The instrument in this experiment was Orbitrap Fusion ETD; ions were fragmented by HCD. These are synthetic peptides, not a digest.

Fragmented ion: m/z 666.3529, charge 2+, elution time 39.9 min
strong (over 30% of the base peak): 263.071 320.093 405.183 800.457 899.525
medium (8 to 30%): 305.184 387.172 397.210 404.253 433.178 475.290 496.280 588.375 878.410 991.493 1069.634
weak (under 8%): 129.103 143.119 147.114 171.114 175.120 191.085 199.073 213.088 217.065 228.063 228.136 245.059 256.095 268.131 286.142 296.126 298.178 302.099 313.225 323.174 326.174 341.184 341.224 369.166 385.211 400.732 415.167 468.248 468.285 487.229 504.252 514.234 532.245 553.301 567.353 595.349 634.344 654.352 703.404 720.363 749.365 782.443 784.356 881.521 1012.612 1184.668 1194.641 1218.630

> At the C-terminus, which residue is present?
K, lysine.

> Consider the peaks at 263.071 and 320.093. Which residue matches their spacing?
The step is 57.022; glycine (G) has residue mass 57.021 and matches it.

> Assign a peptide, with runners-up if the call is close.
  M[+15.9949]DGIVPDIAVGTK, probability 0.99

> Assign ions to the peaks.
800.457 is y8, 899.525 is y9, 263.071 is b2, 405.183 is a4, 320.093 is b3, 433.178 is b4, 404.253 is y4, 397.210 is int(PDIA), 305.184 is y3, 1069.634 is y11, 588.375 is y6, 496.280 is int(PDIAV), 475.290 is y5, 228.136 is int(AVG), 326.174 is int(PDI), 1012.612 is y10, 634.344 is precursor-CH4SO++, 199.073 is b2-CH4SO, 400.732 is y8++, 532.245 is b5, 782.443 is y8-H2O, 256.095 is b3-CH4SO, 129.103 is y1-H2O, 143.119 is int(GI-CO), 504.252 is a5, 703.404 is y7, 147.114 is y1, 286.142 is int(DGI), 245.059 is b2-H2O, 1184.668 is y12, 213.088 is int(PD), 415.167 is b4-H2O, 881.521 is y9-H2O, 171.114 is int(GI), 385.211 is int(DGIV), 341.224 is int(IAVG), 514.234 is b5-H2O, 468.248 is b5-CH4SO, 553.301 is int(PDIAVG)

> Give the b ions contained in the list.
b2, b3, b4 and b5.

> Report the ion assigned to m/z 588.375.
m/z: 588.375 | Ion: y6 | Description: the last 6 residues (IAVGTK), charge 1+